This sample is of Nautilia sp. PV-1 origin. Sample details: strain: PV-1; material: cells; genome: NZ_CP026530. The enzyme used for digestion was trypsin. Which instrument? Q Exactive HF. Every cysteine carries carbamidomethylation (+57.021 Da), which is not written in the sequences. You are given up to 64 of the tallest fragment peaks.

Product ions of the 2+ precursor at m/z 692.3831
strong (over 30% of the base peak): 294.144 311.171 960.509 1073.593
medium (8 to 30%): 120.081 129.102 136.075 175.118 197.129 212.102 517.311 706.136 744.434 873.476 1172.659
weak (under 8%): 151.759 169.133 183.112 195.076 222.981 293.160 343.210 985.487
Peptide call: NPVLSENITGLAR
Posterior probability: 99%
PTMs: none
Calculated mass: 1382.7518 Da
Precursor mass error: -0.1 ppm
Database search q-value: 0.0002
Protein: Adenylosuccinate lyase (purB, B9L6Z3)
Position in protein: 270-282
Stretches of unproven order: N1-P2, N7-I8, T9-A12
Interpreted peaks: 169.133 internal PV-CO, 175.118 y1, 195.076 b2-NH3, 197.129 internal PV, 212.102 b2, 293.160 b3-H2O, 294.144 b3-NH3, 311.171 b3, 517.311 y5, 744.434 y7, 873.476 y8, 960.509 y9, 1073.593 y10, 1172.659 y11